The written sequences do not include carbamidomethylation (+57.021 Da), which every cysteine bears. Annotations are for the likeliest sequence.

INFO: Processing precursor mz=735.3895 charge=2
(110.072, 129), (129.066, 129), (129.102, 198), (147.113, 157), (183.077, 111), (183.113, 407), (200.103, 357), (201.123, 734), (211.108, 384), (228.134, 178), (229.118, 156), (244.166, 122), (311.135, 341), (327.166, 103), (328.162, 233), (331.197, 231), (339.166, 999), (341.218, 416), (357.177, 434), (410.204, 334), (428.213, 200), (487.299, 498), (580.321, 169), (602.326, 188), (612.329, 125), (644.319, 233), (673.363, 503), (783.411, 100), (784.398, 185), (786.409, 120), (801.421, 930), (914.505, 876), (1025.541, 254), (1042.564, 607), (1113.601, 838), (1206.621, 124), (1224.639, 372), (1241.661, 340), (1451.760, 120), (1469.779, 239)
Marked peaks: y1 147.113, y3 331.197, y4 487.299, y5 602.326, y6 673.363, y7 801.421, y8 914.505, y9 1042.564, y10 1113.601, y11 1241.661, b2 229.118, b3 357.177, b4 428.213, y1-H2O 129.102, y7-H2O 783.411, y7-NH3 784.398, y9-NH3 1025.541, y11-NH3 1224.639, y11-H2O 2+ 612.329, b2-H2O 211.108, b3-H2O 339.166, b4-H2O 410.204, a2 201.123, precursor 1469.779, internal QA 200.103, internal VQ 228.134, internal QAQ 328.162
Matches:
1) EVQAQIQADRPSK 99%
Formula: C61H104N20O22
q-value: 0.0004
Stretches of unproven order: E1-V2, P11-S12

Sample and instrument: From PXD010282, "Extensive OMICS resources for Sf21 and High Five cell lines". The study's record names Spodoptera frugiperda and Trichoplusia ni. The sample: strain: Sf21; material: cells; extract: tryptic peptides, high pH reversed-phase prefractionated; method: MaxQuant Andromeda peak list, HCD FTMS. The digesting enzyme was trypsin. Note that fragments of known charge are reported as if singly charged.